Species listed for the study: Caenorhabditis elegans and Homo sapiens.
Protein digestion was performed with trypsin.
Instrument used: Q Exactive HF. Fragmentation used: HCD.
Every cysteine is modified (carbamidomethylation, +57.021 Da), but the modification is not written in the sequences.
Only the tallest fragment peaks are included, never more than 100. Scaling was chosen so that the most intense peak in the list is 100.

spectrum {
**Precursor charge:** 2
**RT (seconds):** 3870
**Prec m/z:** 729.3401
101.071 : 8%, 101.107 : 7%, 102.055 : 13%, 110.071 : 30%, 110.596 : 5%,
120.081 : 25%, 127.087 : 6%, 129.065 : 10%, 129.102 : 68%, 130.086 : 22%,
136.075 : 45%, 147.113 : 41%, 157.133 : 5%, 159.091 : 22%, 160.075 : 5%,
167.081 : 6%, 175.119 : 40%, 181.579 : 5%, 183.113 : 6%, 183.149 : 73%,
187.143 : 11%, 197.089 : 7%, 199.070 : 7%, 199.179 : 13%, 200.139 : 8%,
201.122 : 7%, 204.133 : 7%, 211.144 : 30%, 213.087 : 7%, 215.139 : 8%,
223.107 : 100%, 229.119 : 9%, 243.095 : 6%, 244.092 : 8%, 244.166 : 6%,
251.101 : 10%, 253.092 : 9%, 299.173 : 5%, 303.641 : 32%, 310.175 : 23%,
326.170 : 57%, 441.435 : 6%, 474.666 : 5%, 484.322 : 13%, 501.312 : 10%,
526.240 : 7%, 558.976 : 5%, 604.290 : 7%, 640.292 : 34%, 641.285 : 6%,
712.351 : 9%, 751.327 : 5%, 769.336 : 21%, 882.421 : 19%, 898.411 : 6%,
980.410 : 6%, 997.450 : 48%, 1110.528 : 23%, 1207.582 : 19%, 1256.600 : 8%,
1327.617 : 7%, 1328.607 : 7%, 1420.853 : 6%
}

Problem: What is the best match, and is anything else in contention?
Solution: SYPLDLEGGSEYK
Confidence: 0.99

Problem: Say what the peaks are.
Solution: y1 (147.113), y2 (310.175), y6 (640.292), y7 (769.336), y8 (882.421), y9 (997.450), y10 (1110.528), y11 (1207.582), y11(2+) (604.290), b2 (251.101), y1-18 (129.102), y1-17 (130.086), y7-18 (751.327), y9-17 (980.410), a2 (223.107), internal-EGG (244.092), internal-PLD (326.170), immonium K (101.107), immonium E (102.055), immonium Y (136.075)

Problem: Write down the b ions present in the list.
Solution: b2.

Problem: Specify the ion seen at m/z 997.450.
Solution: The signal at m/z 997.450 is annotated y9: the last 9 residues (DLEGGSEYK), charge 1+.

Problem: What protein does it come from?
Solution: tRNA (cytidine(32)/guanosine(34)-2'-O)-methyltransferase (FTSJ1, Q9UET6, Homo sapiens), residues 249 to 261.

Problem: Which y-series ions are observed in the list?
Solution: y1, y2, y6, y7, y8, y9, y10 and y11.